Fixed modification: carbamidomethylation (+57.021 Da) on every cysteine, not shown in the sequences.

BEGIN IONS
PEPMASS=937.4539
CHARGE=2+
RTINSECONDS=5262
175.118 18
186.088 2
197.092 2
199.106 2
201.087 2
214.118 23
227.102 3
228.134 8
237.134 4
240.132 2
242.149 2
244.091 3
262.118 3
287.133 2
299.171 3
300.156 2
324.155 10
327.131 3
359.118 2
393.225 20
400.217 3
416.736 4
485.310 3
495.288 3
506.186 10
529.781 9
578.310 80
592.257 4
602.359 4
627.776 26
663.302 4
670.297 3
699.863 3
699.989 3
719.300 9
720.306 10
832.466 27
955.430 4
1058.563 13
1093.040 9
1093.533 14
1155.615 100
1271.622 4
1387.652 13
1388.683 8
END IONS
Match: VNFDGADPPEPVKDAFR, probable
Modified residues: none
Molecular formula: C84H124N22O27
Mass error: -3.9 ppm
Intensity explained: 67%
Backbone bonds with an ion: 6 of 16
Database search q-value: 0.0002
Species: Ruegeria pomeroyi
Residues the ladder does not order: V1-N2, F3-D7, P9-E10, P11-D14, A15-F16
Assigned peaks: 175.118 [y1] | 197.092 [b2-NH3] | 199.106 [int(PE-CO)] | 214.118 [b2] | 227.102 [int(PE)] | 244.091 [int(DGA)] | 262.118 [int(NF)] | 324.155 [int(PPE)] | 359.118 [int(DGAD)] | 393.225 [y3] | 529.781 [y9^2+] | 578.310 [y10^2+] | 719.300 [b7] | 832.466 [y7] | 1058.563 [y9] | 1155.615 [y10]

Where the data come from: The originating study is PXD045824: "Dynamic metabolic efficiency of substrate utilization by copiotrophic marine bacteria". The study covers Alteromonas macleodii and Ruegeria pomeroyi DSS-3. Experimental condition: strain: DSS-3; material: cells; medium: acetate. The digest was prepared with trypsin. Which instrument? Orbitrap Fusion.